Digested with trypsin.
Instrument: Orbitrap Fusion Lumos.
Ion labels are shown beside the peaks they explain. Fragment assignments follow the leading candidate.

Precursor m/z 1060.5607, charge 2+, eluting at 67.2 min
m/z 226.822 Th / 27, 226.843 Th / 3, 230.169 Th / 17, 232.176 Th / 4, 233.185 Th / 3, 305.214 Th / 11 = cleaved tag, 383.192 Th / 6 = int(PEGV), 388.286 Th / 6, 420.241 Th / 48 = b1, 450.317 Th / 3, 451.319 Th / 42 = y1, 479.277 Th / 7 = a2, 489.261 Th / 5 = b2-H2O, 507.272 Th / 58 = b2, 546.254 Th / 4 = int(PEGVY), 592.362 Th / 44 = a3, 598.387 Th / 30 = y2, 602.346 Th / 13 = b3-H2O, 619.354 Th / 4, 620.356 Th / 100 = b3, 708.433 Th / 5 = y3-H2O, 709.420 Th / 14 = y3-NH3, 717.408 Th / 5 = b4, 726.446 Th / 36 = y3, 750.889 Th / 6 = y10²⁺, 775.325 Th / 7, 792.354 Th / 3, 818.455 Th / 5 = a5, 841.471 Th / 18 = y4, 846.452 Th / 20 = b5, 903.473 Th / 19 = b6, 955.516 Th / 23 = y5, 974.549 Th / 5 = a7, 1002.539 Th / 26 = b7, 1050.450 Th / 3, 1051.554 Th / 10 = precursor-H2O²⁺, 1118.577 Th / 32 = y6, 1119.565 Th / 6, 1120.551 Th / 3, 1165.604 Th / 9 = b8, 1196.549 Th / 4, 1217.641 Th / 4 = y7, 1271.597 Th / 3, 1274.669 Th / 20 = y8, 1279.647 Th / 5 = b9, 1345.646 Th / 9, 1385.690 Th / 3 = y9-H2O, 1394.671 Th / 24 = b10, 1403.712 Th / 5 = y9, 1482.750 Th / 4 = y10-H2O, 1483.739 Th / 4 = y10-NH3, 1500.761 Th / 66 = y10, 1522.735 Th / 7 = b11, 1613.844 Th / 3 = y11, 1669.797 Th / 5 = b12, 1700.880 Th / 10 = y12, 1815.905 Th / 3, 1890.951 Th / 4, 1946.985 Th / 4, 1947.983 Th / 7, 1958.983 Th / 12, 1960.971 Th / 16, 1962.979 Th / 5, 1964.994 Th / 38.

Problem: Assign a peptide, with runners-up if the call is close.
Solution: (tmtpro)-DSLPEGVYNDQFK(tmtpro), 99%